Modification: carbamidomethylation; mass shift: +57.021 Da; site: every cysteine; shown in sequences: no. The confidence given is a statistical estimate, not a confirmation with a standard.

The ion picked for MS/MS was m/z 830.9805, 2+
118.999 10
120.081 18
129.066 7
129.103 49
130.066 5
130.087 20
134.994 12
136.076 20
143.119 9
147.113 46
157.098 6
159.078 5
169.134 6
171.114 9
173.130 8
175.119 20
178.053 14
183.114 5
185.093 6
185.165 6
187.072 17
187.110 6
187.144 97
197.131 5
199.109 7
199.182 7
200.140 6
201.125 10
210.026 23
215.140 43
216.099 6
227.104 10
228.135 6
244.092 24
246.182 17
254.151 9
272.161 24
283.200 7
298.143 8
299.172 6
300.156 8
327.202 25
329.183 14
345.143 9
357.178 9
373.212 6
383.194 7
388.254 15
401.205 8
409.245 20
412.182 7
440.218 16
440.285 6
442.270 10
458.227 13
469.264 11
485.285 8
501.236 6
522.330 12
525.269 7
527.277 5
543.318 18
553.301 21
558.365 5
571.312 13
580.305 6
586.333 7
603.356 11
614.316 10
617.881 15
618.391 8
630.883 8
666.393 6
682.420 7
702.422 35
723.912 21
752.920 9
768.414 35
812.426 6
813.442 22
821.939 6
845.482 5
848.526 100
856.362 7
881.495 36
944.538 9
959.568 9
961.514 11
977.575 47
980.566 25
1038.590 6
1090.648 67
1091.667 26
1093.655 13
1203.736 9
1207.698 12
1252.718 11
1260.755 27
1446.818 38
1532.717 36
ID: TLGEGILEPTKIYVK
Estimated probability: 0.99
Lower-ranked matches: n/a
Monoisotopic mass: 1659.9447 Da; Precursor mass error: +1.0 ppm; Matched intensity: 61%; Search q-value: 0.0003; Organism: Saccharomyces cerevisiae; Measured neutral mass: 1659.946 Da
Peaks accounted for: y1-H2O (129.10), y1-NH3 (130.09), imm Y (136.08), internal LG-CO (143.12), y1 (147.11), internal GE-CO (159.08), internal LG (171.11), internal GE (187.07), a2 (187.14), b2-H2O (197.13), internal PT (199.11), b2 (215.14), internal EP (227.10), internal GEG (244.09), y2 (246.18), b3-H2O (254.15), b3 (272.16), internal LGE (300.16), internal PTK (327.20), internal LGEG (357.18), b4-H2O (383.19), b4 (401.21), y3 (409.25), b5-H2O (440.22), internal PTKI (440.29), b5 (458.23), y4 (522.33), a6 (543.32), b6-H2O (553.30), b6 (571.31), y11++ (630.88), internal PTKIYV (702.42), y13++ (723.91), b8 (813.44), y7 (848.53), y8 (977.58), y9 (1090.65), y10 (1203.74), b12 (1252.72), y11 (1260.76), y13 (1446.82)

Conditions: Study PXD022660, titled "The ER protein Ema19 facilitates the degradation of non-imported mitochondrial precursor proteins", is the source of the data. Species in the dataset: Chlamydomonas reinhardtii and Saccharomyces cerevisiae. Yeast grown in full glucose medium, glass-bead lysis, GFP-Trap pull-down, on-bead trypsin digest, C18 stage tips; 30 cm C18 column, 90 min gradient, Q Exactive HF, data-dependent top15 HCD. Recorded for this sample: material: cell lysate; medium: full medium with 2% glucose; extract: GFP-Trap co-immunoprecipitation, on-bead tryptic digest. The peptides come from proteins digested with trypsin. What were the spectra measured on? Q Exactive HF. Charge deconvolution was applied to those fragments whose charge was readable.